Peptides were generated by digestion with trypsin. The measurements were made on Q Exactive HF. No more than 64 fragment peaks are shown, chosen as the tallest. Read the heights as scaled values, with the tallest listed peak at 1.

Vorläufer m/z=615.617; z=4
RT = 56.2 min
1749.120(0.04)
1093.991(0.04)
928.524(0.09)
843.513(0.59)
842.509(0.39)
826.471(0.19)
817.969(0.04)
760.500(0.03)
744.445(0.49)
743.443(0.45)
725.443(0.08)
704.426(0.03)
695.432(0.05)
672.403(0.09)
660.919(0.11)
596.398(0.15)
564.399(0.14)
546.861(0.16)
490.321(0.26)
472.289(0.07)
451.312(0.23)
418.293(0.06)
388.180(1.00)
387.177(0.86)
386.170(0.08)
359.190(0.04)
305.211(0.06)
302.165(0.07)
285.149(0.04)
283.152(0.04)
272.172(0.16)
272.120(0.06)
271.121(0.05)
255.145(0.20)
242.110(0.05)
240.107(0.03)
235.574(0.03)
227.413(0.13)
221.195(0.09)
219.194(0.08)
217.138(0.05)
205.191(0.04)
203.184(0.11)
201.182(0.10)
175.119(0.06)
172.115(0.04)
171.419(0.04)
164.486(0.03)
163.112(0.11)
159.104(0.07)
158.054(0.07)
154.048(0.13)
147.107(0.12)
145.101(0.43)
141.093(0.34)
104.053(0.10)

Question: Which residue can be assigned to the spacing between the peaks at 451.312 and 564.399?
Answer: The difference is 113.087, which corresponds to leucine or isoleucine (L/I), residue mass 113.084.

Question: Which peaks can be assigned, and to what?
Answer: 451.312 y1, 564.399 y2, 695.432 y3, 418.293 b1, 490.321 b3++, 546.861 b4++, 596.398 b5++, 660.919 b6++, 725.443 b7++, 826.471 b9++, 817.969 b9-NH3++, 104.053 imm(M), 305.211 whole tag

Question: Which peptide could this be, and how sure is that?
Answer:
1. [iTRAQ8plex]-LK[iTRAQ8plex]EIVEESDIMLK[iTRAQ8plex] | confident

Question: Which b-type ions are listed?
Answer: b1, b3, b4, b5, b6, b7 and b9.